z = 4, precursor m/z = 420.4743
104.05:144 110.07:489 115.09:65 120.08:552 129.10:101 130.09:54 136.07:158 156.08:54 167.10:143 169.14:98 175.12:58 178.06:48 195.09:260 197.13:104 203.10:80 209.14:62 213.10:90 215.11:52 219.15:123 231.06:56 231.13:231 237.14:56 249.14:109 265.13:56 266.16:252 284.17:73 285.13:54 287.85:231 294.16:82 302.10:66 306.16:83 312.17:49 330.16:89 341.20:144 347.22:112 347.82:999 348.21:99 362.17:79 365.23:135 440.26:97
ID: KHVPVFVDDAMVGHK (prob. 0.90)
Precursor error: +1.2 ppm; Cleavages seen: 5 of 14; Protein match: Small ribosomal subunit protein uS19 (rpsS, P66482); Location: 56-70; Observed mass: 1677.868 Da; Residues whose order the peaks leave open: K1-H2, P4-M11, H14-K15
Identified fragments: {"284.17": "y2", "341.20": "y3", "440.26": "y4", "266.16": "b2", "365.23": "b3", "129.10": "y1-H2O", "249.14": "b2-NH3", "347.22": "b3-H2O", "348.21": "b3-NH3", "302.10": "int(DDA)", "362.17": "int(FVD)", "104.05": "imm(M)", "110.07": "imm(H)", "120.08": "imm(F)"}

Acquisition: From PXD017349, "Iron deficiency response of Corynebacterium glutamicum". This sample is of Corynebacterium glutamicum ATCC 13032 origin. Conditions of this sample: strain: ATCC 13032; genotype: wild type; material: cells; medium: glucose minimal medium; time: late exponential phase; treatment: regular iron; dose: 36 µM iron. The proteins had been digested by trypsin. Instrument: TripleTOF 6600.